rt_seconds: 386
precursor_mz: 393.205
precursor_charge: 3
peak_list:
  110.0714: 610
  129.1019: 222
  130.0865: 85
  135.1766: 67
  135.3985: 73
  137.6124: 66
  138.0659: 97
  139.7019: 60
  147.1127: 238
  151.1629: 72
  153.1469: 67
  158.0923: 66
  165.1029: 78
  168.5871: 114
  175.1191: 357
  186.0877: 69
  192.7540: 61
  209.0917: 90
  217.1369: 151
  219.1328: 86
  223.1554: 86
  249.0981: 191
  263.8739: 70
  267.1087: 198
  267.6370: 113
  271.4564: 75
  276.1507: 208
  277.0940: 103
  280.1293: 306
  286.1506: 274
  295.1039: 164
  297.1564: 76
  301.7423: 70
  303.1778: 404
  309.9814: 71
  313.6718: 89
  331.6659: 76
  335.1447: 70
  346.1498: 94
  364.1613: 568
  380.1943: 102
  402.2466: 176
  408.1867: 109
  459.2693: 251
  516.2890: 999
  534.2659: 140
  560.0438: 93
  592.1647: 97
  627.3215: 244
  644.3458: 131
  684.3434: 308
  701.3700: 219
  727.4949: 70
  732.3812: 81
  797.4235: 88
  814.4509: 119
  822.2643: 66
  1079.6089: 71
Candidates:
1) PEHLGQGGVQR	0.99
Modified residues: none | Explained intensity: 63% | Bonds covered: 8 of 10 | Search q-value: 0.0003 | Protein's organism: Bos taurus | Precursor neutral mass: 1176.593 Da | Peptide ends: one end was not made by the enzyme | Stretches of unproven order: P1-H3
Annotation: 175.1191: y1 +R; 303.1778: y2 +Q; 402.2466: y3 +V; 459.2693: y4 +G; 516.2890: y5 +G; 644.3458: y6 +Q; 701.3700: y7 +G; 814.4509: y8 +L; 364.1613: b3 +PEH; 534.2659: b5 +LG; 267.6370: b5²⁺; 331.6659: b6²⁺ +Q; 158.0923: y1-NH3; 286.1506: y2-NH3; 627.3215: y6-NH3; 684.3434: y7-NH3; 797.4235: y8-NH3; 209.0917: b2-H2O; 346.1498: b3-H2O; 186.0877: int. GQ; 249.0981: int. EH-H2O; 267.1087: int. EH; 380.1943: int. EHL; 110.0714: immonium H

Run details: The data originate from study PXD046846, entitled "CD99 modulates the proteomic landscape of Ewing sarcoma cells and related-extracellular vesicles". The sample was prepared from Homo sapiens. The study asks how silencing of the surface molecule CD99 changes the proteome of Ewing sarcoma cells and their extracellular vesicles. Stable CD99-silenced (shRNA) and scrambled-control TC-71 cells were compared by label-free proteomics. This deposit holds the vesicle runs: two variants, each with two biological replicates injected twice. Sample details: strain: TC-71; material: extracellular vesicles from cell culture medium; health: Ewing sarcoma; medium: IMDM with 10% vesicle-depleted fetal bovine serum; time: 24 h conditioning; extract: RIPA lysate, tryptic digest. The digestion used trypsin. Instrument used: Q Exactive.